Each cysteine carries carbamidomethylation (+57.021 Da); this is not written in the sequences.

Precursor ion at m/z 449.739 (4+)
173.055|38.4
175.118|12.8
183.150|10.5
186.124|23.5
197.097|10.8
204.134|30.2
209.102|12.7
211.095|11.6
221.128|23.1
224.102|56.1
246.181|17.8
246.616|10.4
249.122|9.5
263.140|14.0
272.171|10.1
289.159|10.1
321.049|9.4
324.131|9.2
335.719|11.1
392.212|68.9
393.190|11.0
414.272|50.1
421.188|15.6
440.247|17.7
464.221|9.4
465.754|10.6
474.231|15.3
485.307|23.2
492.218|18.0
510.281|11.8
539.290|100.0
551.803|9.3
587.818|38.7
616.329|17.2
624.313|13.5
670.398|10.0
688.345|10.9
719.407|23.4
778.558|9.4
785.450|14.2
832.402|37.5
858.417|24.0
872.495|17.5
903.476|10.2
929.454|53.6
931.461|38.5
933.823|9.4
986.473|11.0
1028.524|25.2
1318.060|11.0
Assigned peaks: [(204.134, "y2"), (414.272, "y4"), (485.307, "y5"), (335.719, "y7++"), (785.450, "y8"), (872.495, "y9"), (510.281, "y10++"), (492.218, "b5"), (246.616, "b5++"), (186.124, "y2-H2O"), (551.803, "y11-H2O++")]
Peptide call: APGEHALTFSDGKAPLGK (90%)
Calculated monoisotopic mass: 1794.9264 Da; Matched intensity: 21%; Cleavages seen: 8 of 17; From protein: DUF2271 domain-containing protein (Rmet_5639, Q1LBH8); Location: 103-120; Taxon: Cupriavidus metallidurans; Residues the ladder does not order: A1-H5, A6-T8, G12-K13, P15-L16, G17-K18

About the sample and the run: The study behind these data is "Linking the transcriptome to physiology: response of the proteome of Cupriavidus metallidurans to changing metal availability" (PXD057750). The sample derives from Cupriavidus metallidurans CH34. Experimental condition: medium: Tris-buffered mineral salt medium with sodium gluconate. Protease for the digest: trypsin. The instrument in this experiment was Orbitrap Exploris 480; ions were fragmented by HCD.